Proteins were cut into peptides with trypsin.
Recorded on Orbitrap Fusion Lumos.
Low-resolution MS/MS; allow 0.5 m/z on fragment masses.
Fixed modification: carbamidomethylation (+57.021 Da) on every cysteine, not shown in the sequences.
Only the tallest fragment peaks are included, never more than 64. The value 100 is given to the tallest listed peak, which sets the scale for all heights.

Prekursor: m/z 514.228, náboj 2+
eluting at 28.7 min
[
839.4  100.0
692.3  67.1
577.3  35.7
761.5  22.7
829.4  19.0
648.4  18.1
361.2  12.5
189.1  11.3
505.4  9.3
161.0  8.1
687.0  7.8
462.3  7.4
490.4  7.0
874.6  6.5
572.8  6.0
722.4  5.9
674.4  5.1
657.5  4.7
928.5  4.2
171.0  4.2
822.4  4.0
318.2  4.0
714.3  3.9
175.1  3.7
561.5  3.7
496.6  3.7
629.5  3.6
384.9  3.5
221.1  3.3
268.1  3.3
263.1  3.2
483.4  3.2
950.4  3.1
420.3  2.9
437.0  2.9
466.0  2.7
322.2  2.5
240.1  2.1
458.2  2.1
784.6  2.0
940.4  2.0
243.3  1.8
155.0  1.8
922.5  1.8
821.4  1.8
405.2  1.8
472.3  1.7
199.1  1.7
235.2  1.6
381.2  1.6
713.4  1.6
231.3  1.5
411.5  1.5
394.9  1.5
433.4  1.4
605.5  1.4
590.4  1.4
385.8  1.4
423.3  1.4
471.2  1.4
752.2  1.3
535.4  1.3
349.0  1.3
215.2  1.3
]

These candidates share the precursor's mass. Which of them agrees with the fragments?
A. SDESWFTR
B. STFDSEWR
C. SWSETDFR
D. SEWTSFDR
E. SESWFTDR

Select B (STFDSEWR). b and y ions matched: 6 for A, 9 for B, 6 for C, 4 for D and 3 for E.

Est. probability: 99%
Annotation: 161.0 = a2, 171.0 = b2-H2O, 175.1 = y1, 189.1 = b2, 318.2 = b3-H2O, 361.2 = y2, 420.3 = y6^2, 505.4 = prec-H2O^2, 577.3 = y4, 692.3 = y5, 822.4 = y6-NH3, 839.4 = y6, 940.4 = y7